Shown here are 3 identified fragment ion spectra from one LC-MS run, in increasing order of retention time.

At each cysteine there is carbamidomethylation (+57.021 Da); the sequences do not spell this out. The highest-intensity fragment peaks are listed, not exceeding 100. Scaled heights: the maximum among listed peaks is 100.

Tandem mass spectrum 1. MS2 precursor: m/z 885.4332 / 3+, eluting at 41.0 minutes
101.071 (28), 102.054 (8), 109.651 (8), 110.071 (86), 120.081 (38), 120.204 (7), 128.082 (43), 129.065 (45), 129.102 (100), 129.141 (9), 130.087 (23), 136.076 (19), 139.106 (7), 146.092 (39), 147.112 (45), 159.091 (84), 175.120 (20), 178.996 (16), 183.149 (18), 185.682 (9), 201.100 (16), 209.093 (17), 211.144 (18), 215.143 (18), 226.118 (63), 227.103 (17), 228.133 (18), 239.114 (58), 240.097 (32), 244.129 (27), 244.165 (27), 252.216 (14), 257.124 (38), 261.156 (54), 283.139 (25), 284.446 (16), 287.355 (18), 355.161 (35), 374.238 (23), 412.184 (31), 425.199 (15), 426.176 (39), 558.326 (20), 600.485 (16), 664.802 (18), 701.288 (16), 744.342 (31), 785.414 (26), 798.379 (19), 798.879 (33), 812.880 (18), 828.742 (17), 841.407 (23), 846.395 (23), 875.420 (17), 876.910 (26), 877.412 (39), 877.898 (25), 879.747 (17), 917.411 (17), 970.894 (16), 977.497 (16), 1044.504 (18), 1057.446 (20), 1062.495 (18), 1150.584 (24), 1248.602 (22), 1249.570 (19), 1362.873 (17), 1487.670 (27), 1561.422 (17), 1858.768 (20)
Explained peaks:
a(1)+: 101.07
E immonium: 102.05
H immonium: 110.07
F immonium: 120.08
y(1)-H2O+: 129.10
y(1)-NH3+: 130.09
y(1)+: 147.11
W immonium: 159.09
int. PQ: 226.12
int. IN: 228.13
b(2)-H2O+: 239.11
b(2)-NH3+: 240.10
y(2)-NH3+: 244.13
b(2)+: 257.12
y(2)+: 261.16
int. GPQ: 283.14
int. PQE: 355.16
y(3)+: 374.24
int. GPQE: 412.18
b(3)-NH3+: 426.18
b(12)-NH3++: 744.34
y(7)+: 785.41
prec-NH3+++: 879.75
b(8)-NH3+: 1044.50
y(10)+: 1150.58
b(12)-NH3+: 1487.67
Candidates, best first: {"QQWFAMLRAEQDHEVGPQEINK": 0.90}

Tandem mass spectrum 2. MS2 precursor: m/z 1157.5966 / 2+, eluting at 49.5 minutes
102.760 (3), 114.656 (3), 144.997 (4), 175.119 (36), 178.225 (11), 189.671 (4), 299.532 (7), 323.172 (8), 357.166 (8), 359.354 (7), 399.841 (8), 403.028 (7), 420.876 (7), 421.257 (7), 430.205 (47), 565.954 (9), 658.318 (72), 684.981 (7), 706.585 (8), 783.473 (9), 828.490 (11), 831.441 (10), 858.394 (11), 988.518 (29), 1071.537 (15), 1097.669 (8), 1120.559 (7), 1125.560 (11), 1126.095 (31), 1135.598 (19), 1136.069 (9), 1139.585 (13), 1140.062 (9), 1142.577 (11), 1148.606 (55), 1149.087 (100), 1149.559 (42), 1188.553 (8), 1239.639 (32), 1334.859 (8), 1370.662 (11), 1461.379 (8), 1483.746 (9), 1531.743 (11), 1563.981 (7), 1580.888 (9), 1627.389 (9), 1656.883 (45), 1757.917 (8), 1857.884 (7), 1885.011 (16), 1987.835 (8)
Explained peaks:
y(1)+: 175.12
b(4)+: 430.21
b(6)+: 658.32
y(7)+: 783.47
b(8)+: 858.39
prec-H2O++: 1148.61
prec-NH3++: 1149.09
y(12)-NH3+: 1239.64
b(15)+: 1531.74
y(16)+: 1656.88
b(17)+: 1757.92
y(18)+: 1885.01
Candidates, best first: {"RASDIDAESITSGVELLGPLDR": 0.90}

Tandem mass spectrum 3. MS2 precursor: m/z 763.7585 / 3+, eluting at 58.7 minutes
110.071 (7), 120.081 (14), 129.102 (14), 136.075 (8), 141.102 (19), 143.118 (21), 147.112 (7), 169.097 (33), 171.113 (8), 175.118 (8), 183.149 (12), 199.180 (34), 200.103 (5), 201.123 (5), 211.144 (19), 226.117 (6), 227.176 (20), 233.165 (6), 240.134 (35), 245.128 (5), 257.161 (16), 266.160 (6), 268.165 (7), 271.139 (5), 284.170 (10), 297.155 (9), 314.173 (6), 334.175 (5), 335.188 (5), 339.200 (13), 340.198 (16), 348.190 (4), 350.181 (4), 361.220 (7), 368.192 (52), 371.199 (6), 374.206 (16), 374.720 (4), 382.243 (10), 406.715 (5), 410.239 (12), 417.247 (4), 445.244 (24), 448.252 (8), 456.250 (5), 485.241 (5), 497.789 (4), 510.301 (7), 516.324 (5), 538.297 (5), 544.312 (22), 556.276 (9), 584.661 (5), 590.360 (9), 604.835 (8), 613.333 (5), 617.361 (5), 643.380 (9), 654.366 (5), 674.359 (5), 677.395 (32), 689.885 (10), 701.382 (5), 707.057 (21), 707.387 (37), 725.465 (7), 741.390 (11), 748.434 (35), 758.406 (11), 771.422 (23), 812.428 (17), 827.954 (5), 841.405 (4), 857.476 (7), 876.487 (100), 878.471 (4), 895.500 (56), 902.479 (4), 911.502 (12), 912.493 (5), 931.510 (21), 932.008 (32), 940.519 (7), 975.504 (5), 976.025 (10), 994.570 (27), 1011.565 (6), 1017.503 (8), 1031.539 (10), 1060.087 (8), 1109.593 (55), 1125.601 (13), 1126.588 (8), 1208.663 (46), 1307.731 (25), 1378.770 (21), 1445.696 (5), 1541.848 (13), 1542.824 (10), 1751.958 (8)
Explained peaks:
F immonium: 120.08
Y immonium: 136.08
int. PA-CO: 141.10
a(2)+: 143.12
int. PA: 169.10
b(2)+: 171.11
y(1)+: 175.12
int. LP-CO: 183.15
int. AQ: 200.10
int. LP: 211.14
int. QP: 226.12
int. PAA: 240.13
y(2)-NH3+: 257.16
b(3)+: 268.17
int. AAQ: 271.14
int. AQP: 297.16
int. VVD: 314.17
int. YAV: 334.18
b(4)+: 339.20
int. LYA: 348.19
y(3)+: 361.22
int. PAAQ: 368.19
int. PLY: 374.21
y(7)++: 374.72
a(5)+: 382.24
b(5)+: 410.24
int. PLYA: 445.24
y(8)++: 448.25
y(9)++: 497.79
a(6)+: 510.30
b(6)+: 538.30
int. PLYAV: 544.31
y(5)+: 590.36
y(11)++: 604.84
int. PLYAVV: 643.38
y(12)++: 654.37
y(6)+: 677.40
y(13)++: 689.89
y(20)+++: 707.06
y(20)+++ isotope: 707.39
b(8)+: 748.43
y(14)++: 771.42
y(15)++: 827.95
y(16)++: 876.49
y(8)-NH3+: 878.47
y(8)+: 895.50
b(9)+: 911.50
y(17)-H2O++: 931.51
y(17)-NH3++: 932.01
y(17)++: 940.52
y(18)++: 976.03
y(9)+: 994.57
y(19)++: 1011.57
y(20)++: 1060.09
y(10)+: 1109.59
y(11)+: 1208.66
y(12)+: 1307.73
y(13)+: 1378.77
b(15)+: 1541.85
y(16)+: 1751.96
Candidates, best first: {"GLPAAQPLYAVVDVFASTKSVR": 0.99}

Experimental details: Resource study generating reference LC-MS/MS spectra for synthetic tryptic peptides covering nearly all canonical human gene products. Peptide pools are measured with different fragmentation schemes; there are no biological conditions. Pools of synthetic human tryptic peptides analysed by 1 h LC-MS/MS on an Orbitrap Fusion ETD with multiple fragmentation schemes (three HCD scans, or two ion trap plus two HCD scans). Sample conditions: run type: standard. Fragmentation by HCD. The sample consists of synthetic peptides.